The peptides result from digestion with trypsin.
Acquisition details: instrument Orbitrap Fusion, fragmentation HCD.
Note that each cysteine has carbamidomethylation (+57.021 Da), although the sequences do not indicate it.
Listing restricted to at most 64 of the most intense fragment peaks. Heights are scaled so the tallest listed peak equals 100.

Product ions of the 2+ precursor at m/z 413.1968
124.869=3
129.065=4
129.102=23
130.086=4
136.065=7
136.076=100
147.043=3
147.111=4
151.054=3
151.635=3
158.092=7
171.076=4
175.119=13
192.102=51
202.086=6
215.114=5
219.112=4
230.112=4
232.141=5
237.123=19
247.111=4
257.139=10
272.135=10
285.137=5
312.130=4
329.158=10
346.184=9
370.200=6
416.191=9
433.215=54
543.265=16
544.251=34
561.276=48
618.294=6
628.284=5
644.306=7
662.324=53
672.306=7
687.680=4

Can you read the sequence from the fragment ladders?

Precursor m/z 413.1968, charge 2+, neutral mass 824.379 Da.

y series from the C-terminal end, starting value H2O + H+ (19.018):
y1 175.119: +156.101 = R
y2 232.141: +57.022 = G
y3 346.184: +114.043 = N
y4 433.215: +87.031 = S
y5 561.276: +128.061 = Q
y6 662.324: +101.048 = T
From the final y ion to the full peptide (MH+): 163.06 = Y

Result: YTQSNGR, 824.378 Da (calculated).

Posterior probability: 99%
Marked peaks: 175.12 y1, 232.14 y2, 346.18 y3, 433.22 y4, 561.28 y5, 662.32 y6, 158.09 y1-NH3, 215.11 y2-NH3, 329.16 y3-NH3, 416.19 y4-NH3, 543.27 y5-H2O, 544.25 y5-NH3, 272.14 y5-H2O++, 644.31 y6-H2O, 247.11 b2-H2O, 237.12 a2, 230.11 int. TQ, 136.08 Y immonium